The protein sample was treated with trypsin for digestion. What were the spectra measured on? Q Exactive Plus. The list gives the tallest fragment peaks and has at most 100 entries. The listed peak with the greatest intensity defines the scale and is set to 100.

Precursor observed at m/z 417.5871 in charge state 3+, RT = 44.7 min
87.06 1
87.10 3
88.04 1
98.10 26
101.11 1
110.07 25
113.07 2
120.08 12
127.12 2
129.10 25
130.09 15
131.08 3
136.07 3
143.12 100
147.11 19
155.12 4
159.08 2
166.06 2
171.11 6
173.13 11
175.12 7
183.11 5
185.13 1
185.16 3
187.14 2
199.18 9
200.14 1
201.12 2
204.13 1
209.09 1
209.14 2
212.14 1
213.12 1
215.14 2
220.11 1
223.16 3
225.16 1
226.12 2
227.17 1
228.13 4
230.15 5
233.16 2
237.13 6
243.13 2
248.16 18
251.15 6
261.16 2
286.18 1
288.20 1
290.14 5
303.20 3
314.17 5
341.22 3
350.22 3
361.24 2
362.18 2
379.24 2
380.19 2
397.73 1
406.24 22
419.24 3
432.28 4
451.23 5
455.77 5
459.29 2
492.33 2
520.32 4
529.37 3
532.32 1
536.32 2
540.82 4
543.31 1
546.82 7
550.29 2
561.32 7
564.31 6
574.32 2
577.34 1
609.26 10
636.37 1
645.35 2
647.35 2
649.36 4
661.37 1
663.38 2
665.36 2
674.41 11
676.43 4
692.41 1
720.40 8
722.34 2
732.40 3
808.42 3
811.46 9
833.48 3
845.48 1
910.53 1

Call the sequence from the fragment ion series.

With a charge of 3+, the precursor at m/z 417.5871 amounts to 1249.739 Da as a neutral molecule.

y series read C-terminus first; origin at water plus a proton (19.018):
y1 147.11: +128.09 = K
y2 248.16: +101.05 = T
y3 361.24: +113.08 = L/I
y4 432.28: +71.04 = A
y5 561.32: +129.04 = E
y6 674.41: +113.09 = L/I
y7 811.46: +137.05 = H
y8 910.53: +99.07 = V
From: last y ion; to: whole peptide (MH+); difference: 340.22 = a stretch of undetermined residues

The b-ion series, read from the N-terminus, with a start of 1.007 (one proton):
b1 171.11: +170.10 = L/I with the terminal +57.02
b2 228.13: +57.02 = G
b3 341.22: +113.09 = L/I
b5 577.34: +236.12 = a gap that may be H + V (this step gives no order)

The spectrum matches [Carbamidomethyl]-IGLVHLEAITK, whose calculated mass is 1249.739 Da. These steps cannot tell L from I.

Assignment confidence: probable, 85%
Fragment matches: 101.11 (imm. K); 110.07 (imm. H); 129.10 (y1-H2O); 130.09 (y1-NH3); 143.12 (a1); 147.11 (y1); 171.11 (b1); 185.13 (AI internal); 187.14 (IT-CO internal); 200.14 (a2); 209.14 (VH-CO internal); 215.14 (IT internal); 223.16 (HL-CO internal); 228.13 (b2); 230.15 (y2-H2O); 237.13 (VH internal); 243.13 (LE internal); 248.16 (y2); 251.15 (HL internal); 286.18 (AIT internal); 314.17 (LEA internal); 341.22 (b3); 350.22 (LVH internal); 361.24 (y3); 362.18 (HLE-H2O internal); 380.19 (HLE internal); 406.24 (y7²⁺); 432.28 (y4); 451.23 (HLEA internal); 455.77 (y8²⁺); 540.82 (y10²⁺); 543.31 (y5-H2O); 561.32 (y5); 577.34 (b5); 674.41 (y6); 811.46 (y7); 910.53 (y8)